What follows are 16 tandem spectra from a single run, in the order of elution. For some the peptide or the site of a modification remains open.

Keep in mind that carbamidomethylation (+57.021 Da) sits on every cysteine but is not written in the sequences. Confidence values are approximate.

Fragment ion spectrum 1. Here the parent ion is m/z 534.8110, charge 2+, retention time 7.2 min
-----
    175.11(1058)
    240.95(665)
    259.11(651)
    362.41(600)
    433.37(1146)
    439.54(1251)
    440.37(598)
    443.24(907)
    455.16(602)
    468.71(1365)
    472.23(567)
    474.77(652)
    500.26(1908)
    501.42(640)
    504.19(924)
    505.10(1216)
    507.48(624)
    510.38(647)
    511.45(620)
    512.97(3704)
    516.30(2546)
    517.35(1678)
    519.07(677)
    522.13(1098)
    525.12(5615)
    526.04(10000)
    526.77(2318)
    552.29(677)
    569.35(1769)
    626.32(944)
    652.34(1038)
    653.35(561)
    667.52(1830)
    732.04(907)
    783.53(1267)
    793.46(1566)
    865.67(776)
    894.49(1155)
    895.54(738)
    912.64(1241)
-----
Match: RETLPPVTR (almost certain, 99%)
Mods: none; Formula: C46H81N15O14; Calculated mass: 1067.6087 Da; Precursor mass error: -1.2 ppm; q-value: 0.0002; Species: Trypanosoma brucei; Order not shown by the fragments: T3-L4, P5-V7
Interpreted peaks: 526.04: precursor-18^2 | 526.77: precursor-17^2 | 500.26: b4 | 569.35: y5 | 793.46: b7 | 783.53: y7 | 912.64: y8 | 894.49: b8 | 175.11: y1 | 552.29: y5-17 | 259.11: y2-17 | 501.42: b4 M+1

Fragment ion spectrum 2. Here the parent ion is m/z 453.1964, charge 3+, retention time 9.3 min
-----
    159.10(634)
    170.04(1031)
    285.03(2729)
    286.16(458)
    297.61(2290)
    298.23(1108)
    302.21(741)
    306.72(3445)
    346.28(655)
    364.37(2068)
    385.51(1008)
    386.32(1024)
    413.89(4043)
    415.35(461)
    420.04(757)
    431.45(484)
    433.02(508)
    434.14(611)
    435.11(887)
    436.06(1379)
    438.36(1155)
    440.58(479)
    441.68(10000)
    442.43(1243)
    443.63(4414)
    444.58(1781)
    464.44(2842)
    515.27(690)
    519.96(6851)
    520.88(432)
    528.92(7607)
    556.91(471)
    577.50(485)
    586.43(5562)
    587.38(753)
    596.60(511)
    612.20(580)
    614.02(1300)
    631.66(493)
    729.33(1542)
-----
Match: WDETVDEHGNR (almost certain, 99%)
Mods: none; Formula: C56H80N18O22; Calculated mass: 1356.5695 Da; Precursor mass error: -1.5 ppm; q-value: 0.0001; Species: Trypanosoma brucei; Order not shown by the fragments: G9-R11
Interpreted peaks: 528.92: y9^2 | 519.96: y9-18^2 | 586.43: y10^2 | 413.89: y7^2 | 306.72: y5^2 | 464.44: y8^2 | 297.61: y5-18^2 | 364.37: y6^2 | 438.36: b7^2 | 302.21: b2 | 346.28: y3 | 612.20: y5

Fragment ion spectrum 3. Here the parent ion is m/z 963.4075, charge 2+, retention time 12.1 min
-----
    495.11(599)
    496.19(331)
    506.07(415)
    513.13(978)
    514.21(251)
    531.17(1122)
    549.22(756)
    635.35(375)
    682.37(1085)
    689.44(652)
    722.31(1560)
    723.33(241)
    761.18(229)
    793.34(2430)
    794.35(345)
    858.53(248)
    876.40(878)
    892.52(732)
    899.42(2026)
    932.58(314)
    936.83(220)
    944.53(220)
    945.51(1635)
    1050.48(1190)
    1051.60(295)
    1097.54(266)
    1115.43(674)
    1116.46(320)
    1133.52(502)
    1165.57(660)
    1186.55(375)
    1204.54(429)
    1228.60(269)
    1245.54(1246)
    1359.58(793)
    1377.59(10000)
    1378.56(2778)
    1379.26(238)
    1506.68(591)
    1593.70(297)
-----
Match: SSGTSEPDDGTVASETEEK (almost certain, 99%)
Mods: none; Formula: C75H120N20O39; Calculated mass: 1924.8022 Da; Precursor mass error: -0.9 ppm; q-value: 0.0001; Species: Trypanosoma brucei; Order not shown by the fragments: S1-T4, P7-D8, G10-T11, E15-K19
Interpreted peaks: 1377.59: y13 | 1378.56: y13 M+1 | 793.34: y7 | 722.31: y6 | 1050.48: y10 | 531.17: b6-18 | 876.40: b9 | 1359.58: y13-18 | 549.22: b6 | 892.52: y8 | 1115.43: b12-18 | 1165.57: y11 | 689.44: y13^2 | 1506.68: y14 | 1133.52: b12 | 1204.54: b13 | 635.35: y5 | 1186.55: b13-18 | 794.35: y7 M+1 | 1116.46: b12-18 M+1 | 1593.70: y15 | 1051.60: y10 M+1 | 723.33: y6 M+1 | 761.18: b8

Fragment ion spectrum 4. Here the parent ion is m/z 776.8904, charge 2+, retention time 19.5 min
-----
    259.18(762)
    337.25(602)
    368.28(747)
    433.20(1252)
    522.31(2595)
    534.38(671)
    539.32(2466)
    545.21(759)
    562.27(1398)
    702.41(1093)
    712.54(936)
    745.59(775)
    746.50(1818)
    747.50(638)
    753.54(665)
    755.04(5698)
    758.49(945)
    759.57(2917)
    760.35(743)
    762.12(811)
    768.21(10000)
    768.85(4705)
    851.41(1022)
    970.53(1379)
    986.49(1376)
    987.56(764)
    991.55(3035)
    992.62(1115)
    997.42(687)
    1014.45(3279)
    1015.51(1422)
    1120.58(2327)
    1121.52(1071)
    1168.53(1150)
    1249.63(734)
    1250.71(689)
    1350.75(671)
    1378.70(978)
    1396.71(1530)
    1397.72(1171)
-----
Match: RFEESTTYPGPIR (almost certain, 99%)
Mods: none; Formula: C69H105N19O22; Calculated mass: 1551.7682 Da; Precursor mass error: -1.2 ppm; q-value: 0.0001; Species: Trypanosoma brucei; Order not shown by the fragments: S5-T7, P9-G10, P11-I12
Interpreted peaks: 768.21: precursor-18^2 | 768.85: precursor-17^2 | 1014.45: b8 | 991.55: y9 | 522.31: y5-17 | 539.32: y5 | 1120.58: y10 | 1396.71: y12 | 1015.51: b8 M+1 | 562.27: b4 | 986.49: a8 | 433.20: b3 | 1397.72: y12 M+1 | 1168.53: b10 | 992.62: y9 M+1 | 702.41: y6 | 1121.52: y10 M+1 | 851.41: b7 | 1378.70: b12 | 545.21: b4-17 | 368.28: y3-17 | 1249.63: y11 | 1250.71: y11 M+1 | 997.42: b8-17 | 1350.75: a12 | 534.38: a4

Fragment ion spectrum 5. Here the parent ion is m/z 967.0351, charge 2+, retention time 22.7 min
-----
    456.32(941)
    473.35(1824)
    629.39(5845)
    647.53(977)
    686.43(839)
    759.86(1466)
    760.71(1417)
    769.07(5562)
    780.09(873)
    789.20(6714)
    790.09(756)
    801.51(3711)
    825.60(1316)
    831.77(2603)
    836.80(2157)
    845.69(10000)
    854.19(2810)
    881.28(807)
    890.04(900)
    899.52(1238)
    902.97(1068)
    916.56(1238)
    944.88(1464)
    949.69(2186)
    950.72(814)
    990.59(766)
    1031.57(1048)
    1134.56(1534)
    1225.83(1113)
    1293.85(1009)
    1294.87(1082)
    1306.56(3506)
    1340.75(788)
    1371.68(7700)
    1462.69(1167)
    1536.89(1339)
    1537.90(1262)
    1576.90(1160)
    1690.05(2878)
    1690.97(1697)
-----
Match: LLGLPVVNHHTHEEIPK (highly likely, 90%)
Mods: none; Formula: C88H141N25O24; Calculated mass: 1932.0581 Da; Precursor mass error: -1.3 ppm; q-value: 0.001; Species: Trypanosoma brucei; Order not shown by the fragments: P5-V6, V7-H9, H10-E14, P16-K17
Interpreted peaks: 845.69: b15^2 | 789.20: b14^2 | 769.07: y13^2 | 1690.05: b15 | 854.19: y15^2 | 1690.97: b15 M+1 | 1536.89: y13 | 825.60: y14^2 | 1537.90: y13 M+1 | 1576.90: b14 | 1340.75: y11 | 990.59: y8

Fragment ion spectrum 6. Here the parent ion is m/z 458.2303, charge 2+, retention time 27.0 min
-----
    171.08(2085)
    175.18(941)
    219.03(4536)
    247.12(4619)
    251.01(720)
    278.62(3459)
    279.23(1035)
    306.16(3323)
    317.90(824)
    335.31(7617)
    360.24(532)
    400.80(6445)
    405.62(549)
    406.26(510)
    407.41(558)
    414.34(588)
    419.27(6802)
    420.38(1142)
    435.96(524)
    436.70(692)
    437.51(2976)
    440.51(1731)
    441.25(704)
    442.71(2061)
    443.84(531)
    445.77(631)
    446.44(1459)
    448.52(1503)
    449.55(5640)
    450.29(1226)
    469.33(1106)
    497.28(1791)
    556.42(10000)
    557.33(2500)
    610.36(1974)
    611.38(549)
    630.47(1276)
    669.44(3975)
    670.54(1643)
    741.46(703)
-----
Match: DMLHLMR (almost certain, 99%)
Mods: none; Formula: C38H66N12O10S2; Calculated mass: 914.4466 Da; Precursor mass error: -0.6 ppm; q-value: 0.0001; Species: Trypanosoma brucei; Order not shown by the fragments: none
Interpreted peaks: 556.42: y4 | 335.31: y5^2 | 419.27: y3 | 400.80: y6^2 | 449.55: precursor-18^2 | 247.12: b2 | 219.03: a2 | 669.44: y5 | 278.62: y4^2 | 306.16: y2 | 557.33: y4 M+1 | 610.36: b5 | 497.28: b4 | 670.54: y5 M+1 | 420.38: y3 M+1 | 175.18: y1 | 741.46: b6 | 611.38: b5 M+1 | 360.24: b3

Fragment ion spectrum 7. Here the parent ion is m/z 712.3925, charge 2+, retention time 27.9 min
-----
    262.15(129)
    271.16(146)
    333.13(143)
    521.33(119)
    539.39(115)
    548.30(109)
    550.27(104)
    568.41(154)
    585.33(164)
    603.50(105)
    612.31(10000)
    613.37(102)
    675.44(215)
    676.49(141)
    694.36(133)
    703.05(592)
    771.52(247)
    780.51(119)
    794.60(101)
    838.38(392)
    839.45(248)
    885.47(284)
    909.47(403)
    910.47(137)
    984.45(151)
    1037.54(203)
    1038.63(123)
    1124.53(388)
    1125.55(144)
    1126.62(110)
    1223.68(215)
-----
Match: TVPAAVNPAVEDIK (highly likely, 90%)
Mods: none; Formula: C63H106N16O21; Calculated mass: 1422.7718 Da; Precursor mass error: -1.0 ppm; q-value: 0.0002; Species: Trypanosoma brucei; Order not shown by the fragments: T1-V2, P3-V6, P8-K14
Interpreted peaks: 612.31: y12^2 | 885.47: y8 | 771.52: y7 | 1223.68: y12 | 1037.54: y10-18

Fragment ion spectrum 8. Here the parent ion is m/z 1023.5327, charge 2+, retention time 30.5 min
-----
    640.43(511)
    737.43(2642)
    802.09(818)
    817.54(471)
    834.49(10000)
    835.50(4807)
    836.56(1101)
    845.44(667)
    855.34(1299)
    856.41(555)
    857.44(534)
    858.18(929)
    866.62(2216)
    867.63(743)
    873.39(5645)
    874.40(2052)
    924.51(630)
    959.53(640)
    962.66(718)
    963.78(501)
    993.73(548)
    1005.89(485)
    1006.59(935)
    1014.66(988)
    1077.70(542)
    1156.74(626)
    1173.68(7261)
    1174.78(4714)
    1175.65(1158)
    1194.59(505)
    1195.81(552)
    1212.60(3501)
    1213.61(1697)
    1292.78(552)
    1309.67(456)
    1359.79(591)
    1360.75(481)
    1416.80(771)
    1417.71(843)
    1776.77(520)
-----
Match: KADEWGWPNKPPPPTGLR (almost certain, 99%)
Mods: none; Formula: C95H140N26O25; Calculated mass: 2045.0483 Da; Precursor mass error: +1.2 ppm; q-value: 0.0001; Species: Trypanosoma brucei; Order not shown by the fragments: A2-D3, P8-N9, P13-R18
Interpreted peaks: 834.49: y8 | 1173.68: y11 | 873.39: b7 | 835.50: y8 M+1 | 1174.78: y11 M+1 | 1212.60: b10 | 737.43: y7 | 866.62: y15^2 | 874.40: b7 M+1 | 1213.61: b10 M+1 | 855.34: b7-18 | 1014.66: precursor-18^2 | 1417.71: y13 M+1 | 802.09: y14^2 | 1416.80: y13 | 962.66: y9 | 845.44: a7 | 959.53: y17^2 | 1156.74: y11-17 | 1359.79: y12 | 640.43: y6 | 1194.59: b10-18 | 963.78: y9 M+1 | 1360.75: y12 M+1 | 817.54: y8-17 | 1309.67: b11

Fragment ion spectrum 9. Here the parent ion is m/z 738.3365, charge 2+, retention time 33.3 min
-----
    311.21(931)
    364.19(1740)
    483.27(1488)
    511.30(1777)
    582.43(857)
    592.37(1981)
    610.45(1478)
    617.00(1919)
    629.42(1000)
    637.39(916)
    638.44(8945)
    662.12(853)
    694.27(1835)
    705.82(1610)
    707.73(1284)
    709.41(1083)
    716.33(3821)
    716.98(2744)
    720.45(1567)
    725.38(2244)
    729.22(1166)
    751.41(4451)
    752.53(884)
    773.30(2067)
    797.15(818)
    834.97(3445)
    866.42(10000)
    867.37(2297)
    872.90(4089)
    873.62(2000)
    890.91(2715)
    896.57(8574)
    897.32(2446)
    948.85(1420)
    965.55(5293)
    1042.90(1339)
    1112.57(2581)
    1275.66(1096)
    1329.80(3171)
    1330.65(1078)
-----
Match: SIYFVDGGCCAVK (almost certain, 99%)
Mods: only the fixed ones; Formula: C64H98N16O20S2; Calculated mass: 1474.6585 Da; Precursor mass error: -0.0 ppm; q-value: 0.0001; Species: Trypanosoma brucei; Order not shown by the fragments: S1-I2, C9-V12
Interpreted peaks: 866.42: y8 | 638.44: y11^2 | 965.55: y9 | 751.41: y7 | 1329.80: b12 | 1112.57: y10 | 867.37: y8 M+1 | 725.38: b6 | 592.37: b5-18 | 694.27: y6 | 511.30: b4 | 364.19: b3 | 483.27: a4 or y9^2 | 610.45: b5 | 729.22: precursor-18^2 | 1275.66: y11 | 1330.65: b12 M+1 | 629.42: y11-18^2 | 637.39: y5 | 752.53: y7 M+1 | 582.43: a5

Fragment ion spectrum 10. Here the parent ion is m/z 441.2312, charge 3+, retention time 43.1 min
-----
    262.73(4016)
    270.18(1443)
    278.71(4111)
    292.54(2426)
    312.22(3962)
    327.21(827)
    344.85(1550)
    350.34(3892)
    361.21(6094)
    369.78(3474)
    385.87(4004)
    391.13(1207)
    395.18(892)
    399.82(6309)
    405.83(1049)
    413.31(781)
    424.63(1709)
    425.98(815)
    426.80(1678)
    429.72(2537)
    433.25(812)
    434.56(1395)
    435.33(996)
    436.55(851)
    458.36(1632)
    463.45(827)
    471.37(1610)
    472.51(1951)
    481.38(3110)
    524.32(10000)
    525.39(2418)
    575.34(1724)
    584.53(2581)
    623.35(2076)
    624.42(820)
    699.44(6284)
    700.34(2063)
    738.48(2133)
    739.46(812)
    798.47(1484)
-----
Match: RQWLDVYWR (almost certain, 99%)
Mods: none; Formula: C63H88N18O14; Calculated mass: 1320.6727 Da; Precursor mass error: -0.7 ppm; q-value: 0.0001; Species: Trypanosoma brucei; Order not shown by the fragments: R1-W3, W8-R9
Interpreted peaks: 524.32: y3 | 399.82: b6^2 | 699.44: b5 | 361.21: y2 | 262.73: y3^2 | 312.22: y4^2 | 350.34: b5^2 | 369.78: y5^2 | 481.38: b7^2 | 584.53: b4 | 525.39: y3 M+1 | 738.48: y5 | 623.35: y4 | 700.34: b5 M+1 | 472.51: b7-18^2 | 471.37: b3 | 798.47: b6 | 624.42: y4 M+1 | 739.46: y5 M+1

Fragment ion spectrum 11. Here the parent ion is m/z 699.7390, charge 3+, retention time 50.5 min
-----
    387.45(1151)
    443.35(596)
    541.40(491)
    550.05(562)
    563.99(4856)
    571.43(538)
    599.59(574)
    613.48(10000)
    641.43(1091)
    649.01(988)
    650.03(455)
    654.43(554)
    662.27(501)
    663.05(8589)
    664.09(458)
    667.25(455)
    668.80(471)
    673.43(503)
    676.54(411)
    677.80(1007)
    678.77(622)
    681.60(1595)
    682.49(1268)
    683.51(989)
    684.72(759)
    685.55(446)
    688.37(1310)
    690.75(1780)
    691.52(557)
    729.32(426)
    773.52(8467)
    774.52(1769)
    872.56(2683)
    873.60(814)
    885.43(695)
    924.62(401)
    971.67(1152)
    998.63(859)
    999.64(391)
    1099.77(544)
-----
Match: RLHAYPFIQVVPPLGYVK (highly likely, 90%)
Mods: none; Formula: C103H157N25O22; Calculated mass: 2096.1935 Da; Precursor mass error: +0.8 ppm; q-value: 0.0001; Species: Trypanosoma brucei; Order not shown by the fragments: R1-Y5, P6-F7, P13-K18
Interpreted peaks: 613.48: b10^2 | 663.05: b11^2 | 773.52: y7 | 563.99: b9^2 | 872.56: y8 | 774.52: y7 M+1 | 971.67: y9 | 387.45: y7^2 | 641.43: b5 | 998.63: b8 | 873.60: y8 M+1 | 885.43: b7 | 443.35: b7^2 | 1099.77: y10 | 676.54: y6 | 999.64: b8 M+1

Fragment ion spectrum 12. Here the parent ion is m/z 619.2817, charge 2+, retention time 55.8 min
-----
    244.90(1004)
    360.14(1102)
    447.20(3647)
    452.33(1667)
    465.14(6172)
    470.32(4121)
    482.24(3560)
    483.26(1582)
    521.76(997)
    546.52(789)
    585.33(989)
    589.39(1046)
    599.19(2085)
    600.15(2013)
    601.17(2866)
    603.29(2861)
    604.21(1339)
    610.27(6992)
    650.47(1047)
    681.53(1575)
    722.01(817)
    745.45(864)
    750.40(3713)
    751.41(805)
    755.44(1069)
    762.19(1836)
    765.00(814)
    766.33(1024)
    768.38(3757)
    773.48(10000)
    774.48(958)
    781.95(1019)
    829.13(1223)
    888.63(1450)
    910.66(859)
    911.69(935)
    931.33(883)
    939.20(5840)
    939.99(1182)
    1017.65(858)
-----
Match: LGEGIFGVDEDS (highly likely, 90%)
Mods: none; Formula: C53H80N12O22; Calculated mass: 1236.5510 Da; Precursor mass error: -1.7 ppm; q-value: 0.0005; Species: Trypanosoma brucei; Order not shown by the fragments: L1-I5, F6-V8, D11-S12
Interpreted peaks: 773.48: b8 | 610.27: precursor-18^2 | 465.14: y4 | 470.32: b5 | 768.38: y7 | 447.20: y4-18 | 603.29: y6-18 | 452.33: b5-18 | 888.63: b9 | 604.21: y6-18 M+1 | 755.44: b8-18 | 589.39: a6 | 774.48: b8 M+1 | 745.45: a8 | 1017.65: b10

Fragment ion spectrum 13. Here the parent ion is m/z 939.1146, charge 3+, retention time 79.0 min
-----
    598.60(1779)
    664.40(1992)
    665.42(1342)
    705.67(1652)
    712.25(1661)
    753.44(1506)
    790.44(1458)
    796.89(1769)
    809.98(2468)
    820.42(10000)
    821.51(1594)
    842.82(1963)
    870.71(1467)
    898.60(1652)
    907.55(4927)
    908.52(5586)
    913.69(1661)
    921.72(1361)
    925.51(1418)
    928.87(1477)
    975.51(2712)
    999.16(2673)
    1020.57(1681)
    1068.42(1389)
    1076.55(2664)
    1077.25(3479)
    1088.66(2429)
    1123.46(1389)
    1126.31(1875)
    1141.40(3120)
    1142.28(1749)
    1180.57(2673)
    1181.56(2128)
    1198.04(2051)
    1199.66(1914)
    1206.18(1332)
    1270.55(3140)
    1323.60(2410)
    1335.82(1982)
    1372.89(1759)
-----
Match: VATFFDFNHQMALLCLSGVEQEMK (highly likely, 90%)
Mods: only the fixed ones; Formula: C125H191N31O37S3; Calculated mass: 2814.3179 Da; Precursor mass error: +1.4 ppm; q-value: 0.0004; Species: Trypanosoma brucei; Order not shown by the fragments: V1-A2, T3-A12, G18-V19, Q21-K24
Interpreted peaks: 820.42: y7 | 907.55: y8 | 1141.40: b20^2 | 1180.57: y10 | 1076.55: b19^2 | 1323.60: y22^2 | 1181.56: y10 M+1 | 664.40: y5 | 1020.57: y9 | 705.67: b12^2 | 898.60: b15^2 | 821.51: y7 M+1 | 925.51: b8-17

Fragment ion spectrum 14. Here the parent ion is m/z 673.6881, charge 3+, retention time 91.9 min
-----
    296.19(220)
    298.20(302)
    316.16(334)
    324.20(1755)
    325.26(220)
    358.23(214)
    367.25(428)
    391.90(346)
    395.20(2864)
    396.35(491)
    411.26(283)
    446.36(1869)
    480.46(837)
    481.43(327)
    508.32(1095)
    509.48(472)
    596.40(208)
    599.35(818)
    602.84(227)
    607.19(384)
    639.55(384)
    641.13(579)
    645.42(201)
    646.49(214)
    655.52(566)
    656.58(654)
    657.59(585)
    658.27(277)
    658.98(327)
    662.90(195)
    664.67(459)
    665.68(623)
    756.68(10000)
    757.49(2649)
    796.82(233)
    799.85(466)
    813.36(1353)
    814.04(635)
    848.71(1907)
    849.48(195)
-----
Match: (pyro)-QLVAIGLEVAAFIDHHM(ox)R (highly likely, 90%)
Mods: cyclisation to pyroglutamate on the N-terminus and oxidation on M17; Formula: C91H143N25O25S; Calculated mass: 2018.0408 Da; Precursor mass error: +0.8 ppm; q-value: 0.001; Species: Trypanosoma brucei; Order not shown by the fragments: Q1-L2, G6-D14, H15-R18
Interpreted peaks: 756.68: y13^2 | 395.20: b4 | 848.71: y15^2 | 324.20: b3 | 813.36: y14^2 | 508.32: b5 | 480.46: b10-18^2 or a5 | 599.35: y16^3 | 396.35: b4 M+1 | 509.48: b5 M+1 | 296.19: a3 | 596.40: y4

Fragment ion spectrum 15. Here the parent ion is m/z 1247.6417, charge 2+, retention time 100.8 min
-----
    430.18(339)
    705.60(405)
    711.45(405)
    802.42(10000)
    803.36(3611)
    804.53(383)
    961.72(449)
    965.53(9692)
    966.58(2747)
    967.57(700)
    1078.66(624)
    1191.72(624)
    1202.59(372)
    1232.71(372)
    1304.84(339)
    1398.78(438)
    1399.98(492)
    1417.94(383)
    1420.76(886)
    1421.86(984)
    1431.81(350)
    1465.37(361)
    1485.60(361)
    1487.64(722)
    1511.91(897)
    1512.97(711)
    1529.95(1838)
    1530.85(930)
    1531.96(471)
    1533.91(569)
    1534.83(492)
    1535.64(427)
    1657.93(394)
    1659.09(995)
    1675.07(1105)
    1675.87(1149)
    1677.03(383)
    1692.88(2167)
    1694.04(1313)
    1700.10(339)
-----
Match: TSVAVFENILNDLIYPCDVVGR (highly likely, 90%)
Mods: only the fixed ones; Formula: C111H176N28O35S; Calculated mass: 2493.2574 Da; Precursor mass error: +4.6 ppm; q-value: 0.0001; Order not shown by the fragments: T1-I9, N11-D12, C17-R22
Interpreted peaks: 802.42: y7 | 965.53: y8 | 803.36: y7 M+1 | 966.58: y8 M+1 | 1692.88: b15 | 1529.95: b14 | 1694.04: b15 M+1 | 1675.87: b15-18 M+1 | 1675.07: b15-18 | 1421.86: y12 M+1 | 1530.85: b14 M+1 | 1511.91: b14-18 | 1420.76: y12 | 1078.66: y9 | 1191.72: y10 | 1533.91: y13 | 1534.83: y13 M+1 | 961.72: b9 | 1398.78: b13-18 | 705.60: y6

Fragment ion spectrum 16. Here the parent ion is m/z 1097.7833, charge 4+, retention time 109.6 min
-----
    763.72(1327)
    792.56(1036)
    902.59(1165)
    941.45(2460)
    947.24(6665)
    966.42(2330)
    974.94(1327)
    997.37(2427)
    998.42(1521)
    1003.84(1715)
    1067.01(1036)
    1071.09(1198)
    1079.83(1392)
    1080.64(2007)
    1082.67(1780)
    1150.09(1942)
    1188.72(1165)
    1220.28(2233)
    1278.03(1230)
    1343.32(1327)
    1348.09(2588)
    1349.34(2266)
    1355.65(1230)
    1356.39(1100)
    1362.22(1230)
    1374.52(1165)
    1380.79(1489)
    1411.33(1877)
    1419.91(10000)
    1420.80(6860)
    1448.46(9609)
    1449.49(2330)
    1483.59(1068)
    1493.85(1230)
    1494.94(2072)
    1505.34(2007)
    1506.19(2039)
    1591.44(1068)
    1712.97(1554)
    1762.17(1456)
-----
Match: EGSAPWSILGPLTAIGPTAEDTMVWLQQHYGDVDVM(ox)SIMR (less likely, 35%) or EGSAPWSILGPLTAIGPTAEDTMVWLQQHYGDVDVMSIM(ox)R (less likely, 20%)
Positional isomers that this scan does not fully resolve.
Interpreted peaks (first sequence): 1419.91: y24^2 | 1448.46: y25^2 | 947.24: y24^3 | 1348.09: b26^2 | 941.45: b9 | 966.42: y8 | 1150.09: y31^3 | 1003.84: y26^3 | 1380.79: b14 | 974.94: b20^2 | 1362.22: y23-18^2 | 1493.85: b15

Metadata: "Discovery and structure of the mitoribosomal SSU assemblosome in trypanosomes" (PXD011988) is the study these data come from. Source species: Trypanosoma brucei brucei TREU927. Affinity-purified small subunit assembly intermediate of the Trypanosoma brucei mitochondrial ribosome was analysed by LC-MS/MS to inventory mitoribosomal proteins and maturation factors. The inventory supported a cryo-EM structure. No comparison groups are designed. Sample conditions: strain: TREU927; material: affinity-purified mitoribosomal small subunit assembly intermediate. Digestion of the proteins employed trypsin. Instrument = LTQ Orbitrap Elite. Low-resolution MS/MS; allow 0.5 m/z on fragment masses.